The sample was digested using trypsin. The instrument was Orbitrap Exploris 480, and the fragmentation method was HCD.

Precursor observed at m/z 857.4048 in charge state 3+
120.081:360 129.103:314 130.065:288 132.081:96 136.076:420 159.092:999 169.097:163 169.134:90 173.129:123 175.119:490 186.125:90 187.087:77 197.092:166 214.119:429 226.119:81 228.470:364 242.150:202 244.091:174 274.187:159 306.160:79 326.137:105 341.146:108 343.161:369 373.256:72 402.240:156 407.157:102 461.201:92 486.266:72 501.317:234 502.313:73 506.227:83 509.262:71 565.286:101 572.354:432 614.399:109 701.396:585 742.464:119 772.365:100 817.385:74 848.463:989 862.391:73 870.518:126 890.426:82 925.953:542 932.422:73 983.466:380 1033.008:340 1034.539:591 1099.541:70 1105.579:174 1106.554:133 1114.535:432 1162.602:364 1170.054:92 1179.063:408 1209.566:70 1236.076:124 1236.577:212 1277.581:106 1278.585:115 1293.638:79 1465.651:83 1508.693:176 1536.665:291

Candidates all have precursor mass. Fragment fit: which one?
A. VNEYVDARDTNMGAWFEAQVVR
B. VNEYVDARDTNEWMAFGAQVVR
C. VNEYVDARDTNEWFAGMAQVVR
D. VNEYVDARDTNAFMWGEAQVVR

Option: A; peptide: VNEYVDARDTNMGAWFEAQVVR. Matching b and y ions: 24 for A, 17 for B, 17 for C and 18 for D.

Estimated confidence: 99%
Explained peaks:
120.081	F immonium
136.076	Y immonium
159.092	W immonium
175.119	y1+
186.125	a2+
197.092	b2-NH3+
214.119	b2+
244.091	NE internal
274.187	y2+
326.137	b3-NH3+
343.161	b3+
373.256	y3+
407.157	NEY internal
501.317	y4+
506.227	b4+
509.262	y8-NH3++
572.354	y5+
701.396	y6+
848.463	y7+
890.426	y15++
925.953	y16++
983.466	y17++
1033.008	y18++
1034.539	y8+
1105.579	y9+
1114.535	y19++
1162.602	y10+
1170.054	y20-H2O++
1179.063	y20++
1236.076	y21++
1236.577	y21++ 13C
1277.581	b11+
1278.585	b11+ 13C
1293.638	y11+
1465.651	b13+
1536.665	b14+